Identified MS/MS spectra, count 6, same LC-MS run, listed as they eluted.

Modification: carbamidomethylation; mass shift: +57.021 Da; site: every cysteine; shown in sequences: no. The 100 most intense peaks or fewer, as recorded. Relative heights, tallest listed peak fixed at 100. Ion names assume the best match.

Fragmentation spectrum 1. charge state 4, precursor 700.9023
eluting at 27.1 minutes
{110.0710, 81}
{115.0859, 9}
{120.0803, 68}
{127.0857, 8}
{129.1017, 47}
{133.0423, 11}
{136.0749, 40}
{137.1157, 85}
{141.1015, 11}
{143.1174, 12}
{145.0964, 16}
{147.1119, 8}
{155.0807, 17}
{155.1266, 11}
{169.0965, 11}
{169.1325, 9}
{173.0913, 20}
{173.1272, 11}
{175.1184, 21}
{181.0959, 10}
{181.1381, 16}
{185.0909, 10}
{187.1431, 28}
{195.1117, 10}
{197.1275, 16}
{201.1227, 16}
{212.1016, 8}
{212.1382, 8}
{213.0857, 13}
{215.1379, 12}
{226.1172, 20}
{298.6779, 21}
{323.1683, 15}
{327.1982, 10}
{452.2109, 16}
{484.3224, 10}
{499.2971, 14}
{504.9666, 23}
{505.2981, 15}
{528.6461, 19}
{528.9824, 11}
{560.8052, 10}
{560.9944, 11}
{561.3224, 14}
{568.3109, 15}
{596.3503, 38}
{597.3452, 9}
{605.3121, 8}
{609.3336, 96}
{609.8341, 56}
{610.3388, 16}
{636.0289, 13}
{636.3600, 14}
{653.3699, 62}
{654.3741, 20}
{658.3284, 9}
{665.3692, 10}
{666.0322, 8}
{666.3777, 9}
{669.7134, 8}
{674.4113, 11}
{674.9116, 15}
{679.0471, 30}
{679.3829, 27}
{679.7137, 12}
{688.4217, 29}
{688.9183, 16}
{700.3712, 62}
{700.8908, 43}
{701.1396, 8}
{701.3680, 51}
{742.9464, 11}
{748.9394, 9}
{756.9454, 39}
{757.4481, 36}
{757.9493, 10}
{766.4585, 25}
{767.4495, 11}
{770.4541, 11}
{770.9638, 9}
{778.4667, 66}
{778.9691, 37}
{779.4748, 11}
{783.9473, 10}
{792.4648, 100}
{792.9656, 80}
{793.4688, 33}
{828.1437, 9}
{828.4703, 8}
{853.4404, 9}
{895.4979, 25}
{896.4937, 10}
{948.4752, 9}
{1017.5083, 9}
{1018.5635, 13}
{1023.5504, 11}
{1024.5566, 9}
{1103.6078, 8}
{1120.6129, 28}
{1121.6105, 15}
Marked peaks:
  110.0710 Imm-H
  127.0857 internal GP-CO
  141.1015 internal AP-CO
  155.0807 internal GP
  169.0965 internal AP
  169.1325 internal PV-CO
  175.1184 y1+
  187.1431 internal LT-CO
  195.1117 internal PP
  197.1275 internal PV
  215.1379 internal LT
  226.1172 internal PQ
  298.6779 y5++
  323.1683 internal PPQ
  452.2109 internal PPQE
  484.3224 internal RLTI
  499.2971 y4+
  504.9666 b13+++
  505.2981 b13+++ isotope
  528.6461 b14+++
  528.9824 b14+++ isotope
  560.8052 y10++
  560.9944 b15+++
  596.3503 y5+
  609.3336 y11++
  609.8341 y11++ isotope
  610.3388 y11++ 2nd isotope
  636.0289 b17+++
  636.3600 b17+++ isotope
  653.3699 y6+
  654.3741 y6+ isotope
  679.0471 b18+++
  679.3829 b18+++ isotope
  679.7137 b18+++ 2nd isotope
  688.4217 b12++
  688.9183 b12++ isotope
  756.9454 b13++
  757.4481 b13++ isotope
  757.9493 b13++ 2nd isotope
  766.4585 y7+
  783.9473 b14-NH3++
  792.4648 b14++
  792.9656 b14++ isotope
  793.4688 b14++ 2nd isotope
  895.4979 y8+
  896.4937 y8+ isotope
  1023.5504 y9+
  1024.5566 y9+ isotope
  1120.6129 y10+
  1121.6105 y10+ isotope
Suggested sequence: RPPHPLPPRLTIHAPPQELGPPVQR, probability 0.99
Elemental formula: C128H206N40O31
Bonds covered: 11 of 24

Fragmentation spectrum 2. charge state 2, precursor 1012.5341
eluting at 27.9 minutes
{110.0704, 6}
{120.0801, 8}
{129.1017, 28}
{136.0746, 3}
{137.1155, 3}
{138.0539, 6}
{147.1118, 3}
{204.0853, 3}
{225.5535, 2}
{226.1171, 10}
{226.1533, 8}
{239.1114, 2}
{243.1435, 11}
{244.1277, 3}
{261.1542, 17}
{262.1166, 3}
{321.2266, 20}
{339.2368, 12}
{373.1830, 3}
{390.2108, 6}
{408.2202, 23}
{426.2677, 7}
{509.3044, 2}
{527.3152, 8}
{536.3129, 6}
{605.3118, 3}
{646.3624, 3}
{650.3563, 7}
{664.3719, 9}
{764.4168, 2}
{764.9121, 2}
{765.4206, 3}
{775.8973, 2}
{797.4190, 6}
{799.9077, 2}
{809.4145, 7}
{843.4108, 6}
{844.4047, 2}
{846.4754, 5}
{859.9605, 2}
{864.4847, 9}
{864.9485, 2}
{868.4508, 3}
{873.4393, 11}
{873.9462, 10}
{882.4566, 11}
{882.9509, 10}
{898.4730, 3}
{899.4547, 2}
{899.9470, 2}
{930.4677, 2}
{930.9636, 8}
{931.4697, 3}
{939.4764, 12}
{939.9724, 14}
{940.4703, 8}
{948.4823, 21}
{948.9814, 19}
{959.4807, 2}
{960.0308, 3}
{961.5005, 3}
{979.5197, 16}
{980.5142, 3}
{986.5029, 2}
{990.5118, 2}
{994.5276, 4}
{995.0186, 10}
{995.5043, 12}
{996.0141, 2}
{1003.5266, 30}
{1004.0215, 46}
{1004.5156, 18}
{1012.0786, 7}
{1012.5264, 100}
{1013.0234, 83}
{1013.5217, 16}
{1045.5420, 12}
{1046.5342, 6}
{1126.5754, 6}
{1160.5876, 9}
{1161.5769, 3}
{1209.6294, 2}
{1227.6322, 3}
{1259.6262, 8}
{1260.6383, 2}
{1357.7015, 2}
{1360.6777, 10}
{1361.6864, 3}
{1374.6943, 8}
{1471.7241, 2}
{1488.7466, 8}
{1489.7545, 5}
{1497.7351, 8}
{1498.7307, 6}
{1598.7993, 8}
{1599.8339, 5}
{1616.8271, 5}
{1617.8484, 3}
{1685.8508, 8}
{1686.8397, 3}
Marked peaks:
  110.0704 Imm-H
  120.0801 Imm-F
  129.1017 y1-H2O+
  147.1118 y1+
  226.1533 b2+
  239.1114 internal TH
  243.1435 y2-H2O+
  244.1277 y2-NH3+
  261.1542 y2+
  262.1166 internal FN
  321.2266 b3-H2O+
  339.2368 b3+
  390.2108 y3-H2O+
  408.2202 y3+
  426.2677 b4+
  509.3044 b5-H2O+
  527.3152 b5+
  536.3129 y4+
  605.3118 b11-H2O++
  646.3624 b6-H2O+
  650.3563 y5+
  664.3719 b6+
  765.4206 b7+
  797.4190 y6+
  799.9077 y13++
  843.4108 y14++
  846.4754 b8-H2O+
  864.4847 b8+
  873.4393 b15-H2O++
  873.9462 b15-H2O++ isotope
  882.4566 b15++
  882.9509 b15++ isotope
  898.4730 y7+
  930.4677 b16-H2O++
  930.9636 b16-NH3++
  931.4697 b16-NH3++ isotope
  939.4764 b16++
  939.9724 b16++ isotope
  940.4703 b16++ 2nd isotope
  948.4823 y16++
  948.9814 y16++ isotope
  961.5005 b9-H2O+
  979.5197 b9+
  1003.5266 precursor-H2O++
  1004.0215 precursor-NH3++
  1004.5156 precursor-NH3++ isotope
  1012.5264 precursor++
  1013.0234 precursor++ isotope
  1013.5217 precursor++ 2nd isotope
  1045.5420 y8+
  1126.5754 b10+
  1209.6294 b11-H2O+
  1227.6322 b11+
  1259.6262 y10+
  1260.6383 y10+ isotope
  1360.6777 y11+
  1361.6864 y11+ isotope
  1374.6943 b12+
  1471.7241 b13-NH3+
  1488.7466 b13+
  1489.7545 b13+ isotope
  1497.7351 y12+
  1498.7307 y12+ isotope
  1598.7993 y13+
  1616.8271 b14+
Suggested sequence: KPISTHTVDFTFNKFNK, probability 0.99
Elemental formula: C94H142N24O26
Bonds covered: 16 of 16

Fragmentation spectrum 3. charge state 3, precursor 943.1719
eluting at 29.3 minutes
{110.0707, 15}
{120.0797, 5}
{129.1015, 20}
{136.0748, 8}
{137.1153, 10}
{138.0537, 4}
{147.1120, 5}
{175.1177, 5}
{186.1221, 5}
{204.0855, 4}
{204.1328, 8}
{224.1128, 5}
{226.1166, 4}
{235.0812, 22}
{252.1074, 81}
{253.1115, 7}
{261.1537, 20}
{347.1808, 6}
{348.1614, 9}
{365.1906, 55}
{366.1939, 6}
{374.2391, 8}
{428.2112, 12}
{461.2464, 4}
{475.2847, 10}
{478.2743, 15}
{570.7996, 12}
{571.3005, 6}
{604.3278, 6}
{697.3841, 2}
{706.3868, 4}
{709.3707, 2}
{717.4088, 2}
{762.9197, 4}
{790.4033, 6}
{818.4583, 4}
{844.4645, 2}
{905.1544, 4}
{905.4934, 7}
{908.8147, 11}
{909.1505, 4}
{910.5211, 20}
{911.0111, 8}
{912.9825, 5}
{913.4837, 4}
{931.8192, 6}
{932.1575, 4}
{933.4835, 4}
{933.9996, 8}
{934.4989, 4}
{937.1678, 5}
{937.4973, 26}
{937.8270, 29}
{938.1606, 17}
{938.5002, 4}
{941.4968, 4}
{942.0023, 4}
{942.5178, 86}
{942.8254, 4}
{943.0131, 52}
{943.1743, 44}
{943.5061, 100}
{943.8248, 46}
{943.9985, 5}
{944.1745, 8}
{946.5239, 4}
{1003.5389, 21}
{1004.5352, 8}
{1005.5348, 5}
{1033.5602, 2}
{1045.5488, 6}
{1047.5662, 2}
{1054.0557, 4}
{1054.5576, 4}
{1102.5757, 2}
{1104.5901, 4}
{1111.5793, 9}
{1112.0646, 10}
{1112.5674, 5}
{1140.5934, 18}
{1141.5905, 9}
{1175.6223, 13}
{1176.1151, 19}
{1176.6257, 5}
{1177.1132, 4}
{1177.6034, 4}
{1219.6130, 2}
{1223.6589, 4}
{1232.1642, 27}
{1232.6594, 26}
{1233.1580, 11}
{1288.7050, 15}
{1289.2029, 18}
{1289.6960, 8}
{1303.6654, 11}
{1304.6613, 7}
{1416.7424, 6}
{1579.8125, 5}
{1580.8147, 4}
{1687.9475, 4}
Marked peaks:
  110.0707 Imm-H
  129.1015 y1-H2O+
  136.0748 Imm-Y
  147.1120 y1+
  186.1221 y2-H2O+
  204.1328 y2+
  224.1128 a2+
  235.0812 b2-NH3+
  252.1074 b2+
  253.1115 b2+ isotope
  261.1537 y3+
  347.1808 b3-H2O+
  348.1614 b3-NH3+
  365.1906 b3+
  366.1939 b3+ isotope
  374.2391 y4+
  428.2112 internal DQLA
  461.2464 b4-NH3+
  475.2847 y5+
  478.2743 b4+
  570.7996 y11++
  571.3005 y11++ isotope
  604.3278 y6+
  697.3841 b12-H2O++
  706.3868 b12++
  717.4088 y7+
  762.9197 b13++
  790.4033 y14++
  818.4583 y8+
  844.4645 b14++
  905.1544 y24+++
  905.4934 y24+++ isotope
  912.9825 b15++
  913.4837 b15++ isotope
  933.4835 y17++
  937.1678 precursor-H2O+++
  937.4973 precursor-NH3+++
  937.8270 precursor-NH3+++ isotope
  938.1606 precursor-NH3+++ 2nd isotope
  938.5002 precursor-NH3+++ 3rd isotope
  941.4968 b16++
  942.0023 b16++ isotope
  943.1743 precursor+++
  943.5061 precursor+++ isotope
  946.5239 y9+
  1003.5389 y10+
  1004.5352 y10+ isotope
  1005.5348 y10+ 2nd isotope
  1033.5602 b9+
  1045.5488 y19-NH3++
  1054.0557 y19++
  1054.5576 y19++ isotope
  1102.5757 y20-H2O++
  1111.5793 y20++
  1140.5934 y11+
  1141.5905 y11+ isotope
  1175.6223 y21++
  1176.1151 y21++ isotope
  1176.6257 y21++ 2nd isotope
  1223.6589 y22-NH3++
  1232.1642 y22++
  1232.6594 y22++ isotope
  1233.1580 y22++ 2nd isotope
  1288.7050 y23++
  1289.2029 y23++ isotope
  1289.6960 y23++ 2nd isotope
  1303.6654 y12+
  1304.6613 y12+ isotope
  1416.7424 y13+
  1579.8125 y14+
  1580.8147 y14+ isotope
Suggested sequence: NHIIKDQLASKYLYHGQTLETLGGK, probability 0.99
Elemental formula: C127H203N35O38
Bonds covered: 22 of 24

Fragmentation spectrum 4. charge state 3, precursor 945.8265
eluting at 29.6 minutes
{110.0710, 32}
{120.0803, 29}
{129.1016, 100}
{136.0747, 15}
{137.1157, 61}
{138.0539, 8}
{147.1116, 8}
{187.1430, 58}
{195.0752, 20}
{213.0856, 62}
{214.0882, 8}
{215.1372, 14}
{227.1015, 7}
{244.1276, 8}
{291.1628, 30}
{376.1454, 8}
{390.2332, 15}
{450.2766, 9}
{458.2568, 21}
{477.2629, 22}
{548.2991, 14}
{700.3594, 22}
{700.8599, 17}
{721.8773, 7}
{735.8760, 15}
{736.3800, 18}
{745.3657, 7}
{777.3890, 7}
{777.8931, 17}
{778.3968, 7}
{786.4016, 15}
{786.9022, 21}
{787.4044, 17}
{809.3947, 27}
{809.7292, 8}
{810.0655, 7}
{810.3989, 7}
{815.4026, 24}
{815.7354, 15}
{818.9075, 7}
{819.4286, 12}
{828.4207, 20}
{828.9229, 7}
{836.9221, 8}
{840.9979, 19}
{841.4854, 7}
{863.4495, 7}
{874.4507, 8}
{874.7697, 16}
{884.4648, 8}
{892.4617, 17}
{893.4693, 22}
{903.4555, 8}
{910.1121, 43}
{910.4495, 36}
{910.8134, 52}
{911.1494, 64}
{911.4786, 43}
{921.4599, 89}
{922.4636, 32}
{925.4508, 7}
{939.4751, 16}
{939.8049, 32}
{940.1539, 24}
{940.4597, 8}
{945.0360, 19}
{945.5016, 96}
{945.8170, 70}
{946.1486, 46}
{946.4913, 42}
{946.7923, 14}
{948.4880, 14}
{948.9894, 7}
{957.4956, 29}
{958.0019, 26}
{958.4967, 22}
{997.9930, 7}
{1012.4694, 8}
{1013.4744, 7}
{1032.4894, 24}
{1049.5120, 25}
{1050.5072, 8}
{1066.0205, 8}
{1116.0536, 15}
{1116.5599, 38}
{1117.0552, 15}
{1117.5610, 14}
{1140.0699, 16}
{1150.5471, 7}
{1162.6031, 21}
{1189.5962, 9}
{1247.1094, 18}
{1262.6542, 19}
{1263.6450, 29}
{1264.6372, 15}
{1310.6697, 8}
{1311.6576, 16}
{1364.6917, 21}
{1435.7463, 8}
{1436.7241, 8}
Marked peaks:
  110.0710 Imm-H
  120.0803 Imm-F
  129.1016 y1-H2O+
  147.1116 y1+
  187.1430 a2+
  215.1372 b2+
  227.1015 internal PE
  244.1276 internal KD
  291.1628 y3+
  390.2332 y4+
  458.2568 b4+
  477.2629 y5+
  548.2991 y6+
  700.3594 b12++
  700.8599 b12++ isotope
  735.8760 b13++
  736.3800 b13++ isotope
  777.3890 b14-H2O++
  777.8931 b14-NH3++
  778.3968 b14-NH3++ isotope
  786.4016 b14++
  786.9022 y15++
  787.4044 y15++ isotope
  828.4207 b15-NH3++
  828.9229 b15-NH3++ isotope
  836.9221 b15++
  884.4648 b16-H2O++
  893.4693 b16++
  903.4555 y9-H2O+
  921.4599 y9+
  922.4636 y9+ isotope
  939.4751 precursor-H2O+++
  939.8049 precursor-NH3+++
  948.4880 b17-H2O++
  948.9894 b17-H2O++ isotope
  957.4956 b17++
  958.0019 b17++ isotope
  958.4967 b17++ 2nd isotope
  1032.4894 y10-NH3+
  1049.5120 y10+
  1050.5072 y10+ isotope
  1066.0205 y20++
  1162.6031 y11+
  1262.6542 b11+
  1263.6450 y12+
  1310.6697 y24++
  1364.6917 y13+
  1435.7463 y14+
Suggested sequence: TIKDVFHNHGIHATTIQPEFASVGSK picked at isotope +1, probability 0.90
Elemental formula: C127H196N36O38
Bonds covered: 15 of 25

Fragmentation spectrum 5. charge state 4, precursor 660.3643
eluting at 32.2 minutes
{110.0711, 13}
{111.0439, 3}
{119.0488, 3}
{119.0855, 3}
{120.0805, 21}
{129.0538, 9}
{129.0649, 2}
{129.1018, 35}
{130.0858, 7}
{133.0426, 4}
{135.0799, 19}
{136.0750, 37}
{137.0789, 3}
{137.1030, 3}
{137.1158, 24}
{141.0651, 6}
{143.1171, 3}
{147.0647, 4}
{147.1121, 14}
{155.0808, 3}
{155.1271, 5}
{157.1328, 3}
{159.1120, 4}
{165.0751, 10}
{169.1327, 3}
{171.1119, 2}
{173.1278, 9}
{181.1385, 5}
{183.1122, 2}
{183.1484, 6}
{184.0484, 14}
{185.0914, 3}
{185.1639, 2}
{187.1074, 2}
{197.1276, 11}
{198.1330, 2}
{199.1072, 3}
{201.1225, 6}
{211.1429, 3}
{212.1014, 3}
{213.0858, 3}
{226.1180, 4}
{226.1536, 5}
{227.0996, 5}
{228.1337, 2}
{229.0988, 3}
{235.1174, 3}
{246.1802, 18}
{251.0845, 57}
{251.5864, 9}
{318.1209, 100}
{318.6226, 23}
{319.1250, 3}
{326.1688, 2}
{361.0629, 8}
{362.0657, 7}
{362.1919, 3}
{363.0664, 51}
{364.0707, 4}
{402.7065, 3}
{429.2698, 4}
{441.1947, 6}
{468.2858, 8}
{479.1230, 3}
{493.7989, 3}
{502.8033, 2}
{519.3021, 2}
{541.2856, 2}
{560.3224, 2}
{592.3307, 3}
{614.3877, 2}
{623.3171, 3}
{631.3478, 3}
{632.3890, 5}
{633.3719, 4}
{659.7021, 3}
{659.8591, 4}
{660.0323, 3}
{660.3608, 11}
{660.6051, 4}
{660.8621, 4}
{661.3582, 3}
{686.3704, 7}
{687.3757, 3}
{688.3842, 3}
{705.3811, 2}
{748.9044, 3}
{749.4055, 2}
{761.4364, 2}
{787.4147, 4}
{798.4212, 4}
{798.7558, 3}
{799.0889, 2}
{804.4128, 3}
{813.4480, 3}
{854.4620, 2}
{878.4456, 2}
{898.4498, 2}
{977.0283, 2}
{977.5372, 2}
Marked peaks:
  120.0805 Imm-F
  129.1018 y1-H2O+
  130.0858 y1-NH3+
  147.1121 y1+
  246.1802 y2+
  429.2698 b7++
  493.7989 b8-H2O++
  502.8033 b8++
  519.3021 b4+
  632.3890 b5+
  660.3608 precursor++++
  686.3704 y6+
  687.3757 y6+ isotope
  705.3811 b12++
  748.9044 b13++
  749.4055 b13++ isotope
  787.4147 y7+
  798.4212 b21+++
  798.7558 b21+++ isotope
  799.0889 b21+++ 2nd isotope
  898.4498 y8-NH3+
  977.0283 b17++
  977.5372 b17++ isotope
Suggested sequence: SRFKLPKFNFSGSKVQTPEVDVK, probability 0.99
Elemental formula: C121H192N32O34
Bonds covered: 10 of 22

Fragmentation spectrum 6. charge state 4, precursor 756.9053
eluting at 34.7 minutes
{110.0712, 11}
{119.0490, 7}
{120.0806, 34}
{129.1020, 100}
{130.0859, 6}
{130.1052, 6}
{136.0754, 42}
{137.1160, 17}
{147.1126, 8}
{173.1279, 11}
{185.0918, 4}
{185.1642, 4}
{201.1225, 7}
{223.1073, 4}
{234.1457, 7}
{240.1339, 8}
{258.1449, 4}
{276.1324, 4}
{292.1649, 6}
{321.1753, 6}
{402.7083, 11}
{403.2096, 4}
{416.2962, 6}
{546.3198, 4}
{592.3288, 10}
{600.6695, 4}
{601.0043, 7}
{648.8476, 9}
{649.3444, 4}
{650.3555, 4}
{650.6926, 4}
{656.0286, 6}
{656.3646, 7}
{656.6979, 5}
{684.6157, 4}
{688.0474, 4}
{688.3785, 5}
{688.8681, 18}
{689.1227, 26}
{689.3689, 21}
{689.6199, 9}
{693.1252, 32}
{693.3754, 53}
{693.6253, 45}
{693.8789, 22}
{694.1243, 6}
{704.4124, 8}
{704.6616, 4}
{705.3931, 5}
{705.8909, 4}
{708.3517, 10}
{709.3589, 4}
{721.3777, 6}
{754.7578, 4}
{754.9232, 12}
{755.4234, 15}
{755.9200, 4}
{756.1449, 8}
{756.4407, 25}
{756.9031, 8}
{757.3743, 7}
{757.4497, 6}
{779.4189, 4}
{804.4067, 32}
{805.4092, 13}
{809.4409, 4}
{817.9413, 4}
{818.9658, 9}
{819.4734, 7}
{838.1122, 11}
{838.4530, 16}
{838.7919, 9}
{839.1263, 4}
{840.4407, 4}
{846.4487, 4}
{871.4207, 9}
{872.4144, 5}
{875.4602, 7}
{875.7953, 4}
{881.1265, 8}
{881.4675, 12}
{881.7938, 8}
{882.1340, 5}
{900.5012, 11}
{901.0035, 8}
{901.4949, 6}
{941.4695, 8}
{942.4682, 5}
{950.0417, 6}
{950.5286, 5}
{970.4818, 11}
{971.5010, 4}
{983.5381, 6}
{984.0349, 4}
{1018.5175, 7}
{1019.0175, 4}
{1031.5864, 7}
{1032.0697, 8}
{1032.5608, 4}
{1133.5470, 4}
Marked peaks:
  110.0712 Imm-H
  129.1020 y1-H2O+
  130.0859 y1-NH3+
  130.1052 y1-H2O+ isotope
  136.0754 Imm-Y
  147.1126 y1+
  234.1457 y2+
  240.1339 internal GIS-H2O
  258.1449 internal GIS
  321.1753 y3+
  402.7083 y8++
  403.2096 y8++ isotope
  546.3198 y15+++
  592.3288 y6+
  600.6695 y16+++
  601.0043 y16+++ isotope
  648.8476 y12++
  649.3444 y12++ isotope
  688.0474 y18+++
  688.3785 y18+++ isotope
  693.1252 y24++++
  693.3754 y24++++ isotope
  693.6253 y24++++ 2nd isotope
  693.8789 y24++++ 3rd isotope
  705.3931 y13++
  705.8909 y13++ isotope
  754.7578 y20+++
  754.9232 y14++
  755.4234 y14++ isotope
  755.9200 y14++ 2nd isotope
  756.9031 precursor++++
  804.4067 y8+
  805.4092 y8+ isotope
  818.9658 y15++
  819.4734 y15++ isotope
  838.1122 y22+++
  838.4530 y22+++ isotope
  838.7919 y22+++ 2nd isotope
  839.1263 y22+++ 3rd isotope
  881.1265 y23+++
  881.4675 y23+++ isotope
  900.5012 y16++
  901.0035 y16++ isotope
  941.4695 y9+
  942.4682 y9+ isotope
  950.0417 y17++
  1031.5864 y18++
Suggested sequence: [+42.0106]-GRKESYSIYVYKVLKQVHPDTGISSK, probability 0.90
Elemental formula: C137H218N36O41
Bonds covered: 17 of 25

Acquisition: This sample is of Homo sapiens origin. Sample details: material: primary proximal tubular epithelial cells; method: SILAC spike-in (heavy reference), Q Exactive. Fragmentation was carried out by HCD.